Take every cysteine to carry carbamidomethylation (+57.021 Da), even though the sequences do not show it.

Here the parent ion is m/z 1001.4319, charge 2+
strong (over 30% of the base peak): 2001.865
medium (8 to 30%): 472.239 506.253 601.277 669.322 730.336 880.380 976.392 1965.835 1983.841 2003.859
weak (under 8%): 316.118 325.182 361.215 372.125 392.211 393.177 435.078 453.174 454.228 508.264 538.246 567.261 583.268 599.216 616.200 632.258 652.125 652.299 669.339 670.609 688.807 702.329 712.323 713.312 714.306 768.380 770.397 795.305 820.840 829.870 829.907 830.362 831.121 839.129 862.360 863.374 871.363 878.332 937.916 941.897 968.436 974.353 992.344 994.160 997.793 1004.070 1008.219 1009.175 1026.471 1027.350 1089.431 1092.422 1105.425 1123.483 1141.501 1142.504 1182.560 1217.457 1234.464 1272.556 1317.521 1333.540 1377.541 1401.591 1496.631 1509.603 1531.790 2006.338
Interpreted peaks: y4 = 392.211, y5 = 506.253, y6 = 669.322, y7 = 768.380, y9 = 1026.471, y10 = 1141.501, y11 = 1272.556, y12 = 1401.591, y15^2 = 880.380, b4 = 472.239, b5 = 601.277, b6 = 730.336, b8 = 976.392, b9 = 1105.425, b10 = 1234.464, b11 = 1333.540, b12 = 1496.631, y6-NH3 = 652.299, y10-H2O = 1123.483, y14-H2O^2 = 820.840, y15-H2O^2 = 871.363, b4-H2O = 454.228, b5-H2O = 583.268, b6-H2O = 712.323, b6-NH3 = 713.312, b10-NH3 = 1217.457, a6 = 702.329, precursor = 2001.865
Peptide matches: {"ELTQEEMDEEVYNSASK": 0.99}
Mods: none
Elemental formula: C82H128N20O36S
Calculated mass: 2000.8521 Da
Matched intensity: 58%
Cleavages seen: 11 of 16
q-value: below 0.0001
Species: Flavobacterium johnsoniae
Observed mass: 2000.849 Da
Order not shown by the fragments: E1-L2, T3-Q4, S14-K17

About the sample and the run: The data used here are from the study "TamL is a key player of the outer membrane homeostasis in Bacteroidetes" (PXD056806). The sample was obtained from Flavobacterium johnsoniae. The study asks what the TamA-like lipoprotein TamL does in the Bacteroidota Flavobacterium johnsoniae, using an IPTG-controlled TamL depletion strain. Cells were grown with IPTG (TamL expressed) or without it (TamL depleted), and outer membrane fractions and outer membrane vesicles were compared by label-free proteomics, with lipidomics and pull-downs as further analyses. Conditions of this sample: medium: CYE medium. Proteolysis: trypsin. These spectra were measured on timsTOF Pro.